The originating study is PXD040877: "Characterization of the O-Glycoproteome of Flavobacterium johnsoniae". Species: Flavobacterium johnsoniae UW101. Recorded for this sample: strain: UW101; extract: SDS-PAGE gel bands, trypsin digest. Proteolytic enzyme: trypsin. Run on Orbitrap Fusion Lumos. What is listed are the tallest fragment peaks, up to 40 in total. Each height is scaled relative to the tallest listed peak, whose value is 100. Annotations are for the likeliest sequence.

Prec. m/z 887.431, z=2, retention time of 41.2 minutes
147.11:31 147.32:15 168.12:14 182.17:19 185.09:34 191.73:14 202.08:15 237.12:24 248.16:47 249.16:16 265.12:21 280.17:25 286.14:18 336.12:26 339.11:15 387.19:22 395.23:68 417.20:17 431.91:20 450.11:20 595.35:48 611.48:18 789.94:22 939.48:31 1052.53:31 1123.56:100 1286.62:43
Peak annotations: 147.11 (y1+ +K), 248.16 (y2+ +T), 395.23 (y3+ +F), 595.35 (y5+ +SI), 1052.53 (y9+), 1123.56 (y10+ +A), 1286.62 (y11+ +Y), 286.14 (b3+ +GDL), 387.19 (b4+ +T), 237.12 (int. TY-CO), 265.12 (int. TY)
Possible peptides:
1) GDLTTYANDDISIFTK (0.99)
Source protein: Candidate alpha glycosidase Glycoside hydrolase family 13 (Fjoh_1208, A5FKN4)
Residues whose order the peaks leave open: G1-L3, N8-I11, S12-I13